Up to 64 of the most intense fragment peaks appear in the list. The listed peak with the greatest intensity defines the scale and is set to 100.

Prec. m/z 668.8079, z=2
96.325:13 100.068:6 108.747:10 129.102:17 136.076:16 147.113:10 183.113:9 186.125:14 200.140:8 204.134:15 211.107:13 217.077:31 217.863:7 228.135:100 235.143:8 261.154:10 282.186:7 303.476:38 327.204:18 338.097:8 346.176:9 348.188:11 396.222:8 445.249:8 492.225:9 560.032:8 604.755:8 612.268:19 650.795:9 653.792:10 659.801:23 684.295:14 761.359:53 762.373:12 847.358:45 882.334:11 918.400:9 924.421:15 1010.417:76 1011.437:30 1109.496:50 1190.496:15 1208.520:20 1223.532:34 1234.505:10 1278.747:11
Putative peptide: INVYYNEASGGK + a sodium ion in place of a proton (+21.982 Da) (site open)
ID confidence: 0.90
Precursor neutral mass: 1335.601 Da
Annotation:
y1-H2O+ 129.102
imm Y 136.076
y1+ 147.113
y2-H2O+ 186.125
a2+ 200.140
y2+ 204.134
b2-NH3+ 211.107
b2+ 228.135
y3+ 261.154
b3+ 327.204
y4+ 348.188
y11++ 612.268
prec-H2O++ 659.801
y7+ 684.295
y8+ 847.358
b7+ 918.400
y9+ 1010.417
y10+ 1109.496
b11+ 1190.496
y11+ 1223.532

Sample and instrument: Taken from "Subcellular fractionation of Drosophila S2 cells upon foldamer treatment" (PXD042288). The sample was obtained from Drosophila melanogaster. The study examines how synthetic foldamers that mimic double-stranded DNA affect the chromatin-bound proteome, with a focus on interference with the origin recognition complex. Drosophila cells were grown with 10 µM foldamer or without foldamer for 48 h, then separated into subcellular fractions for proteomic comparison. The sample: material: cultured cells; medium: Schneider's Drosophila medium; time: 48 h. Enzymatic digestion was performed using trypsin. Setup: Q Exactive HF, HCD.